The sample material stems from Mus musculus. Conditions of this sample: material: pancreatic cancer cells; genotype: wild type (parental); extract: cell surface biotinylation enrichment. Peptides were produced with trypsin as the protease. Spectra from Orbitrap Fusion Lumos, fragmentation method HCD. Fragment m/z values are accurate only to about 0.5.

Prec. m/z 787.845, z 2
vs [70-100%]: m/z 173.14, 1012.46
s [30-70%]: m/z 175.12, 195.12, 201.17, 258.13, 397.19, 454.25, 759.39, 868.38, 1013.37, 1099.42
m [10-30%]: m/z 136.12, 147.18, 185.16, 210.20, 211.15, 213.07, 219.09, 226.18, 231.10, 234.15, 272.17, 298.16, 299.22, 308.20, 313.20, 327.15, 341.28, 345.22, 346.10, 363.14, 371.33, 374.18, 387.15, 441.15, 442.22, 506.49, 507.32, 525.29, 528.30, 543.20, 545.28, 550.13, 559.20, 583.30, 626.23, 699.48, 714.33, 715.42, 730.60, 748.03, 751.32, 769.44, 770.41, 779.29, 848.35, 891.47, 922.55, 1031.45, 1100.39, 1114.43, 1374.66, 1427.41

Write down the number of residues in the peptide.
Number of residues: 15.

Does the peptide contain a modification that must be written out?
Modifications to report: none.

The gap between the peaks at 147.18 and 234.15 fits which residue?
Measured gap 86.97 versus residue mass 87.03: a match to serine (S).

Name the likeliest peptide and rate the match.
SLGSMSPSNMEGYSK - 99%

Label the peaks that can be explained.
m/z 147.18: y1
m/z 234.15: y2
m/z 397.19: y3
m/z 454.25: y4
m/z 583.30: y5
m/z 714.33: y6
m/z 1012.46: y9
m/z 1099.42: y10
m/z 1374.66: y13
m/z 201.17: b2
m/z 258.13: b3
m/z 345.22: b4
m/z 327.15: b4-H2O
m/z 545.28: b6-H2O
m/z 173.14: a2
m/z 136.12: Y immonium
m/z 1013.37: y9 isotope
m/z 1100.39: y10 isotope

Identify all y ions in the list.
y1, y2, y3, y4, y5, y6, y9, y10 and y13.

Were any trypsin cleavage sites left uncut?
No site was missed.

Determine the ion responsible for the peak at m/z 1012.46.
The peak at m/z 1012.46 is y9: the last 9 residues (PSNMEGYSK), charge 1+.

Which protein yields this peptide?
Coxsackievirus and adenovirus receptor homolog (Cxadr, P97792), residues 301 to 315.